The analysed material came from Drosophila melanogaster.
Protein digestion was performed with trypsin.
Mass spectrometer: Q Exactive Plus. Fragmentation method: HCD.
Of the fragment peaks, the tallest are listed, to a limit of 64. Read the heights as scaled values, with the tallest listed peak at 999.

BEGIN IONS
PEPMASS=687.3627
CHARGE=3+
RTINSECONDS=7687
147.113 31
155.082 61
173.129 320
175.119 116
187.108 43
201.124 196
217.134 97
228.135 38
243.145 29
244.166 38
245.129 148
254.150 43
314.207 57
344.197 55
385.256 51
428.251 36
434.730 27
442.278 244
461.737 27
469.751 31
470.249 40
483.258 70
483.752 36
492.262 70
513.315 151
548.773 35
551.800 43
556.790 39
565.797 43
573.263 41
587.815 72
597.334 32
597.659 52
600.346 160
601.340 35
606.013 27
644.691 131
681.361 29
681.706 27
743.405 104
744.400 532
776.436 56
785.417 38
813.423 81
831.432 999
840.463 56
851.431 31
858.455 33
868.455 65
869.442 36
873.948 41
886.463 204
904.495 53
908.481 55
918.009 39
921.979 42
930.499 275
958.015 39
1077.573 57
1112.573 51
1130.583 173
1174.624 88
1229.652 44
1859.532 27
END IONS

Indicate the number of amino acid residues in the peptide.
It has 20 residues.

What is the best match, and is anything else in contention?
{"SLLNKDNTPFVSGSSAGPIR": "secure, 99%"}

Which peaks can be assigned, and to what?
mz,ion
155.082,int GP
173.129,a2
175.119,y1
187.108,int VS
201.124,b2
217.134,int PF-CO
228.135,int LN
243.145,int NK
245.129,int PF
314.207,b3
344.197,y7++
385.256,y3
428.251,b4
434.730,b8-H2O++
442.278,y4
483.258,b9-H2O++
483.752,b9-NH3++
492.262,b9++
513.315,y5
556.790,b10-H2O++
565.797,b10++
587.815,y12++
600.346,y6
681.361,precursor-H2O+++
744.400,y8
785.417,b7
813.423,y9-H2O
831.432,y9
868.455,b8-H2O
869.442,b8-NH3
873.948,y17++
886.463,b8
921.979,y18-NH3++
930.499,y10
1077.573,y11
1112.573,b10-H2O
1130.583,b10
1174.624,y12
1229.652,b11

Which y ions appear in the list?
y1, y3, y4, y5, y6, y7, y8, y9, y10, y11, y12 and y17.